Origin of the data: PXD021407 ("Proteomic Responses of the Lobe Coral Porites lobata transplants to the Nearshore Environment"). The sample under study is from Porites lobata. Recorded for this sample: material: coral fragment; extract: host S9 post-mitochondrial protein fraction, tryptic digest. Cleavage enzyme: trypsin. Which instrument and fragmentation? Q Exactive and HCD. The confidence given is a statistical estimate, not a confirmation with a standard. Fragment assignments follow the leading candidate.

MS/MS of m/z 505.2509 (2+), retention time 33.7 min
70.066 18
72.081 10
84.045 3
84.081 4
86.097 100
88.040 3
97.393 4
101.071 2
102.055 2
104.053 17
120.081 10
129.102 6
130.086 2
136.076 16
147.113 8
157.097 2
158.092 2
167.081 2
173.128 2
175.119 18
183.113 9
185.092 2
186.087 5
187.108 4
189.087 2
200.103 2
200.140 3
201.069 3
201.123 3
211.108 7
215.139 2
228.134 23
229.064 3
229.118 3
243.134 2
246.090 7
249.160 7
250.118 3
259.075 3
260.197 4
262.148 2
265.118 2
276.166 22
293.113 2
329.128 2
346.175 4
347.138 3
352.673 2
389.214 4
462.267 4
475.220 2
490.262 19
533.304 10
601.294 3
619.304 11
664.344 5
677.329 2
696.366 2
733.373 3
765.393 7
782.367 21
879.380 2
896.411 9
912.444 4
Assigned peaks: 175.119 is y1 +R | 389.214 is y3 +VD | 490.262 is y4 +T | 619.304 is y5 +E | 782.367 is y6 +Y | 896.411 is y7 +N | 228.134 is b2 +IN | 158.092 is y1-NH3 | 601.294 is y5-H2O | 879.380 is y7-NH3 | 211.108 is b2-NH3 | 200.140 is a2 | 173.128 is int(TV-CO) | 183.113 is int(TV-H2O) | 201.123 is int(TV) | 265.118 is int(YE-CO) | 293.113 is int(YE) | 72.081 is imm V | 84.045 is imm E-H2O | 86.097 is imm L/I | 88.040 is imm D | 102.055 is imm E | 136.076 is imm Y
Suggested sequence: INYETVDR [99%]
Elemental formula: C43H68N12O16
Bond coverage: 6 of 7
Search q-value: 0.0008
From protein: G domain-containing protein (PLOB_00012388, A0ABN8NI62)
Position in protein: 8-15
Measured neutral mass: 1008.487 Da
Residues whose order the peaks leave open: V6-D7